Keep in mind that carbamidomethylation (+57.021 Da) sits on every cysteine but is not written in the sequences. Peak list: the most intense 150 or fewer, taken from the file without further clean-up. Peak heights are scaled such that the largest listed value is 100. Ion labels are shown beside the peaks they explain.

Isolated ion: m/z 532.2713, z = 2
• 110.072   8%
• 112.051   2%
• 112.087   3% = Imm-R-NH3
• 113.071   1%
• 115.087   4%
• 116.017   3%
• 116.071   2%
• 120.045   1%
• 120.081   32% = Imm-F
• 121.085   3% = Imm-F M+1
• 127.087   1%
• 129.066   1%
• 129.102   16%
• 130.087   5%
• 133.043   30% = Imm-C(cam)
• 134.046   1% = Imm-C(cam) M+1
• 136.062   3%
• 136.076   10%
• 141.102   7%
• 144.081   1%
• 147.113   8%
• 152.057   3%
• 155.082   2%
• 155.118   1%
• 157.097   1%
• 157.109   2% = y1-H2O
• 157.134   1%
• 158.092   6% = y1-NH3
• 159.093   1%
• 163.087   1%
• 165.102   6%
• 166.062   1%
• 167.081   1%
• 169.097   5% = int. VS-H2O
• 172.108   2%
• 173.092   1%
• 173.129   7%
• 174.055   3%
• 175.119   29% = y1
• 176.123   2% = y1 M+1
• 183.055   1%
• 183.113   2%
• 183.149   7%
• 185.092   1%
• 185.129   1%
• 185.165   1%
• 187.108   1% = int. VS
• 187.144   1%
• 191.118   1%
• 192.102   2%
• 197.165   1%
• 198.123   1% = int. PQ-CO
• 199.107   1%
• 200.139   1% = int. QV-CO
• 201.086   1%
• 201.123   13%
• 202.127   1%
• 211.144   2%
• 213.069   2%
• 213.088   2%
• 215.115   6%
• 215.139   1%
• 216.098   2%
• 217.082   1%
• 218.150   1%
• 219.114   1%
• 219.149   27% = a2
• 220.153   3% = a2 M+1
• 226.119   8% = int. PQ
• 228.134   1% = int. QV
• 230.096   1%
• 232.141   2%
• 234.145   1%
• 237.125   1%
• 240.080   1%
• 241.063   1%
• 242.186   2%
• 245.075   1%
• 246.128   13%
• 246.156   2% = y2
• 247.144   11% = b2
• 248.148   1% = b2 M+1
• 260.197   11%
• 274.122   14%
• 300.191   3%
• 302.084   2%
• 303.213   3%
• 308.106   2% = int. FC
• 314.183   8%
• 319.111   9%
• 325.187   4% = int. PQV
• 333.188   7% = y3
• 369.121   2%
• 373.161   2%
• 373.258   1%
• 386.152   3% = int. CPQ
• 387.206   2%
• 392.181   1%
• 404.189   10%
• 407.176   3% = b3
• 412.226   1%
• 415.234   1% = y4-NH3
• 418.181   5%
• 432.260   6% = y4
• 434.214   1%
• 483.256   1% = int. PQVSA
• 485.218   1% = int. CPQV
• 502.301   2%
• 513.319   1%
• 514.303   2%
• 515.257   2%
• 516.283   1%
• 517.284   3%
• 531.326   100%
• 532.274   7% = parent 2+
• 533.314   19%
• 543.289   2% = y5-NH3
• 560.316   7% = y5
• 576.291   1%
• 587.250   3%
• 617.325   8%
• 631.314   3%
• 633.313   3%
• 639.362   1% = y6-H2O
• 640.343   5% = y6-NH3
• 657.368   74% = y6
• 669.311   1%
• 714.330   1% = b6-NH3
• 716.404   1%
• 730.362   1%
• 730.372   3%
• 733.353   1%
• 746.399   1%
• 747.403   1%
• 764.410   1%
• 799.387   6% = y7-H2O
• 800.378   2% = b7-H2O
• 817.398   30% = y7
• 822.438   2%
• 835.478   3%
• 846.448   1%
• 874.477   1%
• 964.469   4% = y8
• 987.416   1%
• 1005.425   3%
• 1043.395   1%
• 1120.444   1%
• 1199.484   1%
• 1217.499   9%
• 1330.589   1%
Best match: VFCPQVSAR
Probability correct: 0.99
Modifications: only the fixed ones
Molecular formula: C46H74N14O13S
Theoretical neutral mass: 1062.5280 Da
Mass error: -0.0 ppm
Matched intensity: 43%
Cleavages seen: 8 of 8
Observed mass: 1062.528 Da
Residues whose order the peaks leave open: none

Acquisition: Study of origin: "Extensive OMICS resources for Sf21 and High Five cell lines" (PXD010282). Species listed for the study: Spodoptera frugiperda and Trichoplusia ni. Recorded for this sample: strain: Sf21; material: cells; extract: tryptic peptides, high pH reversed-phase prefractionated; method: MaxQuant Andromeda peak list, HCD FTMS. Digestion protease: trypsin. Where isotope peaks gave a fragment's charge, it was converted to its singly charged m/z.